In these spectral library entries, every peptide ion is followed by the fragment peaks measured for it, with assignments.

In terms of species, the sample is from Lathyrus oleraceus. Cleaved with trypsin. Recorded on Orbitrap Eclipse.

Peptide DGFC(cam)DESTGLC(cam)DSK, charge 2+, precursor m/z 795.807
'120.080','100' (imm F)
'129.101','10' (y1-H2O+)
'130.086','5' (y1-NH3+)
'133.042','19' (imm C(cam))
'136.075','5'
'147.112','8' (y1+)
'165.102','7'
'177.102','4'
'185.054','4'
'234.144','25' (y2+)
'246.180','4'
'259.037','5'
'274.119','3'
'275.102','8'
'276.064','20' (int. C(cam)D)
'286.176','8'
'292.130','4' (a3+)
'302.112','4' (b3-H2O+)
'308.105','5' (int. FC(cam))
'320.124','18' (b3+)
'337.151','8'
'349.172','18' (y3+)
'371.134','3'
'405.108','13' (int. C(cam)DE)
'423.135','4' (int. FC(cam)D)
'480.154','6' (b4+)
'486.159','4'
'491.188','4' (y4-H2O+)
'509.202','46' (y4+)
'547.215','4'
'595.185','5' (b5+)
'618.740','6'
'622.288','9' (y5+)
'627.243','3' (y11-H2O++)
'627.744','7'
'634.316','4'
'636.750','8'
'645.361','4'
'679.308','33' (y6+)
'763.344','4'
'778.353','9'
'780.355','25' (y7+)
'781.360','26' (y7+ isotope)
'787.355','7'
'837.476','3'
'849.378','3' (y8-H2O+)
'850.380','5'
'867.388','44' (y8+)
'868.390','54'
'891.449','5'
'978.449','11'
'979.420','11'
'996.430','18' (y9+)
'997.431','28'
'1094.449','6'
'1106.542','11'
'1111.457','27' (y10+)
'1112.459','62'
'1207.593','15'
'1254.483','4'
'1255.470','4'
'1271.496','15' (y11+)
'1272.490','48'
'1306.678','3'
How sure: confident, 99%